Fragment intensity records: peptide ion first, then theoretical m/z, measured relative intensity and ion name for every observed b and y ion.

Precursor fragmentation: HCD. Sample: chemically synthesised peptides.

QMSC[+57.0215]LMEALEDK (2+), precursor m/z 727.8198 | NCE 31
[147.113,89%] [y1]
[260.106,57%] [b2]
[262.140,100%] [y2]
[347.138,37%] [b3]
[391.182,37%] [y3]
[504.266,12%] [y4]
[554.754,16%] [y9^2]
[620.253,8%] [b5]
[704.346,62%] [y6]
[835.387,97%] [y7]
[948.471,57%] [y8]
[951.373,4%] [b8]
[1108.501,11%] [y9]
[1195.533,51%] [y10]

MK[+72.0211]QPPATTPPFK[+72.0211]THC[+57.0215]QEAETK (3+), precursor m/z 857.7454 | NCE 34
[147.113,10%] [y1]
[248.160,24%] [y2]
[332.164,100%] [b2]
[353.174,10%] [y6^2]
[448.240,17%] [y4]
[460.222,42%] [b3]
[501.719,3%] [y8^2]
[577.283,6%] [y5]
[705.341,20%] [y6]
[785.403,4%] [b13^2]
[1121.566,5%] [b10]

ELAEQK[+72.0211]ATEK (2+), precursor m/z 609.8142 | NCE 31
[147.113,27%] [y1]
[243.134,48%] [b2]
[276.155,11%] [y2]
[314.171,14%] [b3]
[324.682,1%] [y5^2]
[377.203,42%] [y3]
[388.711,13%] [y6^2]
[421.716,1%] [b7^2]
[443.214,5%] [b4]
[448.240,48%] [y4]
[453.232,4%] [y7^2]
[488.751,9%] [y8^2]
[545.293,8%] [y9^2]
[648.356,60%] [y5]
[771.388,1%] [b6]
[776.415,56%] [y6]
[842.425,1%] [b7]
[905.457,50%] [y7]
[943.473,1%] [b8]
[976.495,100%] [y8]
[1089.579,2%] [y9]

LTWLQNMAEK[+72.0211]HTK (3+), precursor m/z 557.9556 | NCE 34
[147.113,66%] [y1]
[215.139,47%] [b2]
[248.160,65%] [y2]
[385.219,34%] [y3]
[393.211,9%] [y6^2]
[401.218,21%] [b3]
[579.782,18%] [y9^2]
[585.336,38%] [y4]
[636.324,19%] [y10^2]
[714.378,53%] [y5]
[729.364,15%] [y11^2]
[785.415,92%] [y6]
[916.456,44%] [y7]
[1030.499,100%] [y8]
[1158.557,46%] [y9]
[1271.641,15%] [y10]

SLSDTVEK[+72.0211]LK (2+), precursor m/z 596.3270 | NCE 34
[147.113,14%] [y1]
[201.123,46%] [b2]
[260.197,5%] [y2]
[288.155,6%] [b3]
[403.182,5%] [b4]
[460.313,21%] [y3]
[504.230,15%] [b5]
[589.356,26%] [y4]
[603.298,2%] [b6]
[688.424,17%] [y5]
[732.341,7%] [b7]
[789.472,23%] [y6]
[904.499,18%] [y7]
[991.531,100%] [y8]

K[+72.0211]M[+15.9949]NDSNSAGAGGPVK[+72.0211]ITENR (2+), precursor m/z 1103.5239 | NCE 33
[175.119,25%] [y1]
[289.162,42%] [y2]
[348.159,29%] [b2]
[418.204,16%] [y3]
[519.252,85%] [y4]
[577.229,21%] [b4]
[632.336,42%] [y5]
[832.452,41%] [y6]
[1028.573,26%] [y8]
[1142.616,74%] [y10]
[1213.654,22%] [y11]
[1270.675,100%] [y12]
[1341.712,47%] [y13]
[1428.744,35%] [y14]
[1629.819,25%] [y16]
[1858.889,11%] [y18]

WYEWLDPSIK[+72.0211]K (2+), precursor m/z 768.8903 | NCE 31
[147.113,23%] [y1]
[347.229,33%] [y2]
[350.150,32%] [b2]
[460.313,9%] [y3]
[479.193,31%] [b3]
[529.798,1%] [y8^2]
[547.345,4%] [y4]
[644.398,100%] [y5]
[695.838,2%] [b10^2]
[759.425,26%] [y6]
[778.356,2%] [b5]
[872.509,12%] [y7]
[893.383,3%] [b6]
[1058.588,23%] [y8]
[1077.468,4%] [b8]
[1187.631,24%] [y9]
[1350.694,8%] [y10]
[1390.668,1%] [b10]